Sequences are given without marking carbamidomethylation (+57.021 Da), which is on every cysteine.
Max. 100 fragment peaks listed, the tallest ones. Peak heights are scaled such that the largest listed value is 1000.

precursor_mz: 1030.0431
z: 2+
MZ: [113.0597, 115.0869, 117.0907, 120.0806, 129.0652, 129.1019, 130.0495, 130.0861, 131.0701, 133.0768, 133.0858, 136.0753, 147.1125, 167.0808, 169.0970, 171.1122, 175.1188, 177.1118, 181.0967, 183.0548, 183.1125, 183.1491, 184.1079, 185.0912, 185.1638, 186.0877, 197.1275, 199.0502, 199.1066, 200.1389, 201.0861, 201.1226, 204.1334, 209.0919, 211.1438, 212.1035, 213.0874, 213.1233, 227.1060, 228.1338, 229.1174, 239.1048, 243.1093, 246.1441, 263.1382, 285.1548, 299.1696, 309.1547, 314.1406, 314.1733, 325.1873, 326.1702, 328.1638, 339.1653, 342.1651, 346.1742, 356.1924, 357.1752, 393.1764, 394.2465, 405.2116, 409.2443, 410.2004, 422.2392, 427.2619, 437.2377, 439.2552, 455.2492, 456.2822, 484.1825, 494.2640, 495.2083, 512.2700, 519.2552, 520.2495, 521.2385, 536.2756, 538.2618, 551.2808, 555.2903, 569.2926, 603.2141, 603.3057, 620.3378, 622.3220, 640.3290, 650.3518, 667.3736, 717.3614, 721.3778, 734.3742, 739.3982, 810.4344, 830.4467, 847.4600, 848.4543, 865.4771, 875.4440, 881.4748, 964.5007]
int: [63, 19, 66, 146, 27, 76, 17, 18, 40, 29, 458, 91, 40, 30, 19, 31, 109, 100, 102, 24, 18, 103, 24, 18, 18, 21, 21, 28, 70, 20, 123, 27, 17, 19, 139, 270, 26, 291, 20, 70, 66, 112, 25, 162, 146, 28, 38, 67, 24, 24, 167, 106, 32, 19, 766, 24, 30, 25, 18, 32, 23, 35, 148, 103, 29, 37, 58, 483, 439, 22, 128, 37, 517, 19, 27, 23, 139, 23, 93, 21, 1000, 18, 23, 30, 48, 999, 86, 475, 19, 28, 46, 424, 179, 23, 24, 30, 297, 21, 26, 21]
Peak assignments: y(2) 246.1441 | y(4) 456.2822 | y(6) 667.3736 | y(8) 865.4771 | b(2) 213.1233 | b(3) 342.1651 | b(4) 455.2492 | b(5) 512.2700 | b(6) 569.2926 | b(7) 640.3290 | b(8) 739.3982 | b(9) 810.4344 | b(10) 881.4748 | y(2)-H2O 228.1338 | y(2)-NH3 229.1174 | y(4)-NH3 439.2552 | y(6)-NH3 650.3518 | y(8)-H2O 847.4600 | y(8)-NH3 848.4543 | b(4)-H2O 437.2377 | b(5)-H2O 494.2640 | b(6)-H2O 551.2808 | b(7)-H2O 622.3220 | a(3) 314.1733 | internal GA 129.0652 | internal LG 171.1122 | internal PT-H2O 181.0967 | internal PL-CO 183.1491 | internal PN-CO 184.1079 | internal GQ 186.0877 | internal PT 199.1066 | internal AE 201.0861 | internal PL 211.1438 | internal PN 212.1035 | internal GGQ 243.1093 | internal GGAV 285.1548 | internal LGGA 299.1696 | internal PNP 309.1547 | internal NPL 325.1873 | internal ELGG 357.1752 | internal PTPN 410.2004 | internal PNPL 422.2392 | internal PTPNPL 620.3378
Match: (fo)-LAELGGAVAAAGGQPTPNPLNL
Conf.: fairly confident, 90%
Alternatives: n/a
Chemical formula: C90H147N25O30
Theoretical neutral mass: 2058.0746 Da
Mass error: -1.4 ppm
Explained intensity: 75%
Backbone bonds with an ion: 13 of 21
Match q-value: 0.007

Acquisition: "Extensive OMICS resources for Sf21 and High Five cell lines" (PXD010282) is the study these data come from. Species in the dataset: Spodoptera frugiperda and Trichoplusia ni. Experimental condition: strain: Sf21; material: cells; extract: tryptic peptides, high pH reversed-phase prefractionated; method: MaxQuant Andromeda peak list, HCD FTMS. Peptides were produced with trypsin as the protease. The peak lists were processed by MaxQuant, which moves fragments of known charge to their 1+ m/z.